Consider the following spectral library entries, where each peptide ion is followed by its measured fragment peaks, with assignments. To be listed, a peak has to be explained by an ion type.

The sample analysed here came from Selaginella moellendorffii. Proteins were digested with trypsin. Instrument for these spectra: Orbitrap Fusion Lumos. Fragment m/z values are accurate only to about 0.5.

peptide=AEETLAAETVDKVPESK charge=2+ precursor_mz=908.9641
[460.4,462] <y4>
[461.3,107] <y4 13C>
[669.6,75] <y6-18>
[687.6,180] <y6>
[744.8,107] <y14(2+)>
[797.5,100] <b8-18>
[802.7,187] <y7>
[815.6,74] <b8>
[900.0,95] <precursor-18(2+)>
[1002.8,251] <y9>
[1131.9,124] <y10>
[1132.9,74] <y10 13C>
[1202.9,392] <y11>
[1203.8,159] <y11 13C>
[1273.9,328] <y12>
[1274.9,100] <y12 13C>
[1340.0,80] <b13-18>
[1357.9,999] <b13>
[1359.0,409] <b13 13C>
[1387.0,86] <y13>
[1584.0,192] <b15>
[1585.0,86] <b15 13C>
Chance of being right: 99%